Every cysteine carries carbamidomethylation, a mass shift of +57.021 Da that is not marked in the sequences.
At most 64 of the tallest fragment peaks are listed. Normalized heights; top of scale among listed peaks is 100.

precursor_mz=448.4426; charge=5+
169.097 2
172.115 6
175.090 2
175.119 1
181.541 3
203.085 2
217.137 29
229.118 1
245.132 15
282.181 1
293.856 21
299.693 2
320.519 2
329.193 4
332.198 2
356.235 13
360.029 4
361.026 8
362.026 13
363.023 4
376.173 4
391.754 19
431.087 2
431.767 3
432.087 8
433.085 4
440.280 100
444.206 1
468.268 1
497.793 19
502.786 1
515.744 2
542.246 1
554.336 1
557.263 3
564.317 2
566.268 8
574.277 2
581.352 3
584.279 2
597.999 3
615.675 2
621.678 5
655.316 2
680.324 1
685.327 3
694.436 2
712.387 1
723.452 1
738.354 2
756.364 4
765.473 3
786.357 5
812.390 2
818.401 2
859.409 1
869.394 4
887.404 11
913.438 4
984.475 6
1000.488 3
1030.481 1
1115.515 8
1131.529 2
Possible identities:
  MIMATNRPDTLDPALLRPGR | 99%
Mods: none
Molecular formula: C95H164N30O28S2
Precursor mass error: -0.3 ppm
Share of listed intensity explained: 71%
Cleavages seen: 14 of 19
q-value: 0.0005
Measured neutral mass: 2237.177 Da
Fragment ions: 169.097 -> internal PA, 175.090 -> internal MA-CO, 175.119 -> y1, 203.085 -> internal MA, 217.137 -> a2, 229.118 -> internal LD, 245.132 -> b2, 282.181 -> internal PAL, 293.856 -> y8+++, 299.693 -> y5++, 329.193 -> y3, 332.198 -> y9+++, 356.235 -> y6++, 376.173 -> b3, 391.754 -> y7++, 431.767 -> y8-NH3++, 440.280 -> y8++, 468.268 -> y4-NH3, 497.793 -> y9++, 515.744 -> b9++, 542.246 -> internal PDTLD, 554.336 -> y10++, 557.263 -> b10-H2O++, 564.317 -> y15+++, 566.268 -> b10++, 581.352 -> y5-NH3, 597.999 -> y16+++, 621.678 -> y17+++, 680.324 -> b12++, 694.436 -> y6-NH3, 765.473 -> y7-NH3, 812.390 -> b15-NH3++, 818.401 -> b7, 1030.481 -> b9, 1131.529 -> b10

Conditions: The analysed material came from Homo sapiens. Experimental condition: treatment: in situ SDA crosslinking with UV; fraction: SEC fraction 7. Digestion of the proteins employed trypsin. The mass spectrometer used for acquisition was Orbitrap Eclipse.